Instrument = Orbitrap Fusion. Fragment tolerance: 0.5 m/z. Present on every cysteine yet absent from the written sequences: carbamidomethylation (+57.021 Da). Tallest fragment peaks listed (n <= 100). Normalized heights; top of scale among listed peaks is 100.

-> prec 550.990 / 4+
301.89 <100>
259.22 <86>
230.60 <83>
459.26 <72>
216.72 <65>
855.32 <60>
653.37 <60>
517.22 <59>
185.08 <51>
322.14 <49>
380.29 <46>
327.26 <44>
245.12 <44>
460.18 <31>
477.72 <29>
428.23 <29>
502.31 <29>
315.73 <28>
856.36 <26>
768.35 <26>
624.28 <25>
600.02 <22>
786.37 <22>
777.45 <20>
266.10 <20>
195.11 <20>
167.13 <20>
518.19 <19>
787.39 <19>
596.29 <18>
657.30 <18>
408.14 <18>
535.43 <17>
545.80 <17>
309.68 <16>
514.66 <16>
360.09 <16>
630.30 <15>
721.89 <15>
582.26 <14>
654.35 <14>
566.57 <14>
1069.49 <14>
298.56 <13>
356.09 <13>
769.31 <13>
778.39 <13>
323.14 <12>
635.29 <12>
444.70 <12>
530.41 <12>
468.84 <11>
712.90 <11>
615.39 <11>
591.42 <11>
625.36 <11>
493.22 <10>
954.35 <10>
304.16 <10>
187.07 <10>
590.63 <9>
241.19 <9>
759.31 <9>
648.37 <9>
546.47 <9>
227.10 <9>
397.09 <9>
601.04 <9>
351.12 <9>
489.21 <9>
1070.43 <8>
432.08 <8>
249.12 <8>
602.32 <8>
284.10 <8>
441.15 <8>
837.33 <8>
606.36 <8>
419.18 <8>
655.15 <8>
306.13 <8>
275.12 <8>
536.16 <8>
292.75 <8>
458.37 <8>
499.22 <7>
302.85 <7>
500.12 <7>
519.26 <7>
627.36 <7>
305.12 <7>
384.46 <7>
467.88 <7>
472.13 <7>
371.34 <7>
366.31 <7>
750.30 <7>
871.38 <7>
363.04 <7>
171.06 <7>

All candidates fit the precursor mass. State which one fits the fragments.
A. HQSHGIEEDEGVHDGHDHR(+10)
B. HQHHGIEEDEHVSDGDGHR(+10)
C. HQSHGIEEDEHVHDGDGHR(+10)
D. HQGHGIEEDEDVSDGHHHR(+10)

D: HQGHGIEEDEDVSDGHHHR(+10). Tally of matched b and y ions: 12 for A, 10 for B, 12 for C and 35 for D.

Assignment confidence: very high, 99%
Fragment matches:
| m/z | ion |
|---|---|
| 167.13 | y1-H2O |
| 185.08 | y1 |
| 230.60 | b4 2+ or y3 2+ |
| 249.12 | b2-NH3 |
| 259.22 | b5 2+ |
| 266.10 | b2 |
| 304.16 | y2-H2O |
| 306.13 | b3-NH3 |
| 315.73 | b6 2+ |
| 322.14 | y2 |
| 327.26 | y5 2+ |
| 380.29 | b7 2+ |
| 444.70 | b8 2+ |
| 459.26 | y3 |
| 477.72 | y8 2+ |
| 489.21 | a5 |
| 499.22 | b5-H2O |
| 502.31 | b9 2+ |
| 517.22 | b5 |
| 518.19 | b5 M+1 |
| 535.43 | y9 2+ |
| 596.29 | y4 |
| 600.02 | y10 2+ |
| 602.32 | a6 |
| 615.39 | b11-H2O 2+ |
| 624.28 | b11 2+ |
| 630.30 | b6 |
| 635.29 | y5-H2O |
| 653.37 | y5 |
| 654.35 | y5 M+1 |
| 657.30 | y11 2+ |
| 721.89 | y12 2+ |
| 750.30 | y6-H2O |
| 759.31 | b7 |
| 768.35 | y6 |
| 769.31 | y6 M+1 |
| 786.37 | y13 2+ |
| 837.33 | y7-H2O |
| 855.32 | y7 |
| 856.36 | y7 M+1 |
| 954.35 | y8 |
| 1069.49 | y9 |
| 1070.43 | y9 M+1 |